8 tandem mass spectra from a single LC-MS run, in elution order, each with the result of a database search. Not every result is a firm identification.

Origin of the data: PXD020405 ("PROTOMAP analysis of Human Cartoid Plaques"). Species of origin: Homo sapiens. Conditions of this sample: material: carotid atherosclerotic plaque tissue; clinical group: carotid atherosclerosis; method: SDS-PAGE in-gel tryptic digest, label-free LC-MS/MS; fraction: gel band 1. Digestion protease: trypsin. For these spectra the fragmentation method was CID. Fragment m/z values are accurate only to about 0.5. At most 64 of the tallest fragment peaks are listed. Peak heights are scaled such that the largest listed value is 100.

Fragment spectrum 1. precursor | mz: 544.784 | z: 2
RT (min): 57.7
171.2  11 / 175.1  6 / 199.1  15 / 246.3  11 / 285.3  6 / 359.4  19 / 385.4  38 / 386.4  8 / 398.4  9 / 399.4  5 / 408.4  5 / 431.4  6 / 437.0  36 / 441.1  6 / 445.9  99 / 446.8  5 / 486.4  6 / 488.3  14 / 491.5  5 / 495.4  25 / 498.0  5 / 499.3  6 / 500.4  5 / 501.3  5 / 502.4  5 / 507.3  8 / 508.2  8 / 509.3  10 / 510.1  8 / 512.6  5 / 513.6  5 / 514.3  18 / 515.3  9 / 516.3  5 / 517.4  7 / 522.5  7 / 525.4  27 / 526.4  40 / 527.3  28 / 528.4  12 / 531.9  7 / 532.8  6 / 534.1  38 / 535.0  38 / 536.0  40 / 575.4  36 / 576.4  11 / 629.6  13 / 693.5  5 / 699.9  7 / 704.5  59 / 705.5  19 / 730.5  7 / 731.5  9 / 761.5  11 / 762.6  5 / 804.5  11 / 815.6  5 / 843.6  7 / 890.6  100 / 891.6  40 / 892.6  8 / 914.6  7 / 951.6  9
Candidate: VVE(+57.02)ESELAR
Probability: 0.70
What each peak is: 890.6 [y7], 445.9 [y7++], 704.5 [y6], 891.6 [y7 isotope], 536.0 [precursor-H2O++], 385.4 [b3], 575.4 [y5], 495.4 [y8++], 705.5 [y6 isotope], 359.4 [y3], 514.3 [b4], 199.1 [b2], 488.3 [y4], 171.2 [a2], 576.4 [y5 isotope], 246.3 [y2], 386.4 [b3 isotope], 914.6 [b8], 843.6 [b7], 730.5 [b6], 175.1 [y1], 815.6 [a7]

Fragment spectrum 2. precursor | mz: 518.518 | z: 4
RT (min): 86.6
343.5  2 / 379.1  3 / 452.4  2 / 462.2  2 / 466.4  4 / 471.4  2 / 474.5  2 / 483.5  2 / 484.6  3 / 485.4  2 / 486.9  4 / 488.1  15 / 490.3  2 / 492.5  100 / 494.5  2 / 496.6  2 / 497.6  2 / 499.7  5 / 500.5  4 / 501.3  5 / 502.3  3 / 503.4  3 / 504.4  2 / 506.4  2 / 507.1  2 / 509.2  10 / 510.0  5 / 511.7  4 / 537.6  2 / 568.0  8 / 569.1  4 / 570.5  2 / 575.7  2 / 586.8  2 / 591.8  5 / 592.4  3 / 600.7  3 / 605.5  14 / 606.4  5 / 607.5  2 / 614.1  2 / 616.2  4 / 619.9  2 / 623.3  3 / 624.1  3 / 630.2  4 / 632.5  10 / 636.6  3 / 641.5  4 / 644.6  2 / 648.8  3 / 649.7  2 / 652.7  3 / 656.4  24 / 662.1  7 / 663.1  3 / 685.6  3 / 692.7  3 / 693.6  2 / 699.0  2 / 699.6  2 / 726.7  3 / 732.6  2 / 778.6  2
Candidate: no confident match

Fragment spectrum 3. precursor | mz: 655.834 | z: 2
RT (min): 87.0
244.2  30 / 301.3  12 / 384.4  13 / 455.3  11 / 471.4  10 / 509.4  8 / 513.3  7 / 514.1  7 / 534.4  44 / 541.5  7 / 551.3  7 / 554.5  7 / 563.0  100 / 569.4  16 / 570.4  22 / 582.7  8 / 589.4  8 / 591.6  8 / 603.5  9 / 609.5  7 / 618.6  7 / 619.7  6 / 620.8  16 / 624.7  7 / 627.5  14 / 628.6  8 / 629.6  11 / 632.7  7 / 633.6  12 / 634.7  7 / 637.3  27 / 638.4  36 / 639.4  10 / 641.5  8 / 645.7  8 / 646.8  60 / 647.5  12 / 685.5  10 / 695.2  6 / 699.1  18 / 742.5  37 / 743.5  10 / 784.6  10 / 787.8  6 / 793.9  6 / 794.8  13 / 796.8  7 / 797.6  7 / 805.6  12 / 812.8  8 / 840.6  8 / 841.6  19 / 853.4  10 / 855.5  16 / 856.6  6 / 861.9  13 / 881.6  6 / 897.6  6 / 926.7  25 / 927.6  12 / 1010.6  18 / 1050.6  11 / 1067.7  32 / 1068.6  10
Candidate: GEGPEVD(+57.02)VNLPK
Probability: 0.70
What each peak is: 563.0 [y10++], 646.8 [precursor-H2O++], 534.4 [y9++], 742.5 [y6], 1067.7 [y9], 244.2 [y2 or b3], 570.4 [y5], 841.6 [y7], 569.4 [b6], 627.5 [y11++], 1050.6 [b10-NH3 or y9-NH3], 471.4 [y4], 743.5 [y6 isotope], 1068.6 [y9 isotope], 840.6 [b8], 551.3 [b6-H2O]

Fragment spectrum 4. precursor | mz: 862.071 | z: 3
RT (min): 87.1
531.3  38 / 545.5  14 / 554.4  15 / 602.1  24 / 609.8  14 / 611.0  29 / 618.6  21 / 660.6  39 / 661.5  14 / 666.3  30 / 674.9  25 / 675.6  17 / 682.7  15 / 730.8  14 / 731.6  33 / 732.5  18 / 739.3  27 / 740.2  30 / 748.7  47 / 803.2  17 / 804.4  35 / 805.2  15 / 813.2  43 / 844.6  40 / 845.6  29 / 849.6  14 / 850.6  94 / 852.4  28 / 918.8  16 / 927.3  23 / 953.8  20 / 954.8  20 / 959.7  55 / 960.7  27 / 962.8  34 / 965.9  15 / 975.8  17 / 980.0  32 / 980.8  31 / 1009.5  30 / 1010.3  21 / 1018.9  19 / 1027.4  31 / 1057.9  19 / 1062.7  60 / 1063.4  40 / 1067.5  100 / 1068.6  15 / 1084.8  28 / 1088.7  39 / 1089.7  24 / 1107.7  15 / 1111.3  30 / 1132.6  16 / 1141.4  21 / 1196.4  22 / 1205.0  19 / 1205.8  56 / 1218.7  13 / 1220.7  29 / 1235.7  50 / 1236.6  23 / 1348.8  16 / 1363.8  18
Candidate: GTQLHEANQQLQFEN(+0.98)NAEDLQR
Probability: 0.30
Alternative assignments: GTQLHEAN(+0.98)QQLQFENNAEDLQR 0.30; GTQLHEANQQLQ(+0.98)FENNAEDLQR 0.10; GTQLHEANQQLQFENN(+0.98)AEDLQR 0.05
What each peak is (top candidate): 1205.8 [b21++], 748.7 [b13++], 813.2 [b14++], 660.6 [y5], 531.3 [y4], 962.8 [b17++], 731.6 [y6], 1027.4 [b18++], 1220.7 [b11], 611.0 [b11++], 674.9 [b12++], 602.1 [b11-H2O++], 732.5 [y6 isotope], 1348.8 [b12], 554.4 [b10++], 1107.7 [b10], 661.5 [y5 isotope], 545.5 [y9++ or b10-H2O++], 1218.7 [y10-H2O]

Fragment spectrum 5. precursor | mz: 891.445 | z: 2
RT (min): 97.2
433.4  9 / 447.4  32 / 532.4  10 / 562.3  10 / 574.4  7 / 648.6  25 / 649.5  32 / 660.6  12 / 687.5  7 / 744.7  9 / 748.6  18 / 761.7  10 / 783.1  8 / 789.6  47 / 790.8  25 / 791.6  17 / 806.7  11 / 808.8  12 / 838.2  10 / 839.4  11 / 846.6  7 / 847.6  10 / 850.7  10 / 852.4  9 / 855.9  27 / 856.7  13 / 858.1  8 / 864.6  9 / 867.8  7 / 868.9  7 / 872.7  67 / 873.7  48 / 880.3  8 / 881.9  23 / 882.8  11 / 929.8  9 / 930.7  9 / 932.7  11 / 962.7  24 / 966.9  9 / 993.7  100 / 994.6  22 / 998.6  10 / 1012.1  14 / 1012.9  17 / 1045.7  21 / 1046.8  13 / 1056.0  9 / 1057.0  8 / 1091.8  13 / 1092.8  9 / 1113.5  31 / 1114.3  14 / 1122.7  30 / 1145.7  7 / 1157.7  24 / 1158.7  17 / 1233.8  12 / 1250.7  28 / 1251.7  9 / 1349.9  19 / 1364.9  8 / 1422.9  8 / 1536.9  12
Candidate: VAYVVQEPGDYEVSVK
Probability: 0.70
What each peak is: 993.7 [y9], 789.6 [b7], 1122.7 [y10], 1250.7 [y11], 994.6 [y9 isotope], 1349.9 [y12], 1536.9 [b14], 660.6 [b6], 806.7 [y14++], 532.4 [b5], 1251.7 [y11 isotope], 433.4 [b4]

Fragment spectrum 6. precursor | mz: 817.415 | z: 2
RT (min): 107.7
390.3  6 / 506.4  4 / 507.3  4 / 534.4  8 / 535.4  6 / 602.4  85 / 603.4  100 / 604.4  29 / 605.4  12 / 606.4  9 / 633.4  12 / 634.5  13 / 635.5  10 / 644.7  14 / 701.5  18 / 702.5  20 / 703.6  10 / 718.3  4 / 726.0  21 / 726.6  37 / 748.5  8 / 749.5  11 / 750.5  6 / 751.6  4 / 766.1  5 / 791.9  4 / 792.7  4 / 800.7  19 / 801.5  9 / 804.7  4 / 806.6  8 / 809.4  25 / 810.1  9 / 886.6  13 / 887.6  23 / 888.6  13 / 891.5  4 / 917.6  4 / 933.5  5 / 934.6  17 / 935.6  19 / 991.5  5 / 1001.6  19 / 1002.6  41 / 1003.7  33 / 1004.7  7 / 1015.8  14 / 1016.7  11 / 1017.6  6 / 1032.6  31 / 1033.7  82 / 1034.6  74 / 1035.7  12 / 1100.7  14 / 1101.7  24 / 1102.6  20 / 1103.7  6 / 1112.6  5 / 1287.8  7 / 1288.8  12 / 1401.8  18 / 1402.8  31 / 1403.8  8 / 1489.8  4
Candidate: ALYWVN(+0.98)GQVPDGVSK
Probability: 0.90
What each peak is: 602.4 [y6], 1032.6 [b9], 1101.7 [a10], 1001.6 [y10], 701.5 [y7], 1100.7 [y11], 886.6 [y9], 633.4 [b5], 748.5 [b6], 534.4 [b4], 390.3 [y4], 1112.6 [b10-NH3], 933.5 [b8], 506.4 [a4]

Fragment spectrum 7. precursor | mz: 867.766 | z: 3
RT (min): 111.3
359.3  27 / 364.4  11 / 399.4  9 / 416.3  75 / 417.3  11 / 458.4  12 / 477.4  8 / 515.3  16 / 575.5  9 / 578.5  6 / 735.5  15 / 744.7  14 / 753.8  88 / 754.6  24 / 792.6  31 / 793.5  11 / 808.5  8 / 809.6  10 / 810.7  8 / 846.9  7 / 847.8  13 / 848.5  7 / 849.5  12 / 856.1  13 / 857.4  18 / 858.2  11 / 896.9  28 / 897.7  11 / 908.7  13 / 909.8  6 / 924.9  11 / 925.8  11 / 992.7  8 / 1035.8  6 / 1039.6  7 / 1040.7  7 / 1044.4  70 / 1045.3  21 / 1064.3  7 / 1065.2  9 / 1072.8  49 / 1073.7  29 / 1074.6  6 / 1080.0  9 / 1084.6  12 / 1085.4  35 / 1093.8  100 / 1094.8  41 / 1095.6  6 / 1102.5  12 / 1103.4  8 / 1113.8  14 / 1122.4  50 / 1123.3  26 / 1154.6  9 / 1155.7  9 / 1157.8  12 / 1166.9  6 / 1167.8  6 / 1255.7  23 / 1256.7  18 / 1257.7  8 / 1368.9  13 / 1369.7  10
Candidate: not identified

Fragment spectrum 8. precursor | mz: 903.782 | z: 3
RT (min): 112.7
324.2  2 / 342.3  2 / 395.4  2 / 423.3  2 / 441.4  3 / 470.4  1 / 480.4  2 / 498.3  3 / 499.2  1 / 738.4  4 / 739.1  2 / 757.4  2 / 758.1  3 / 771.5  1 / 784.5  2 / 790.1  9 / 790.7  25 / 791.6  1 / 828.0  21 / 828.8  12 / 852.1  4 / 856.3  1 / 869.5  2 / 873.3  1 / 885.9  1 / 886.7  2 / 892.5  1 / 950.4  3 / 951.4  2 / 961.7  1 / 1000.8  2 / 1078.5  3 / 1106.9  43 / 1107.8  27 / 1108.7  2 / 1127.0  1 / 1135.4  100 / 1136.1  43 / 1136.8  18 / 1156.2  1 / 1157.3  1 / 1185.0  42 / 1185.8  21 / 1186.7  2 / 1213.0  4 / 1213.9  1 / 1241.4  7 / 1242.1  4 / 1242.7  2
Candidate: EVIVGPDTTSYSLADLSPSTH(+57.02)YTAK
Probability: 0.20
Alternative assignments: EVIVGPDTTSYSLAD(+57.02)LSPSTHYTAK 0.15
What each peak is (top candidate): 1135.4 [y21++], 1106.9 [y20++], 1185.0 [y22++], 828.0 [y23+++], 790.1 [y22+++], 1241.4 [y23++], 738.4 [y20+++], 498.3 [b5], 950.4 [y17++], 441.4 [b4], 1000.8 [y18++], 324.2 [b3-H2O], 423.3 [b4-H2O], 342.3 [b3], 499.2 [b5 isotope]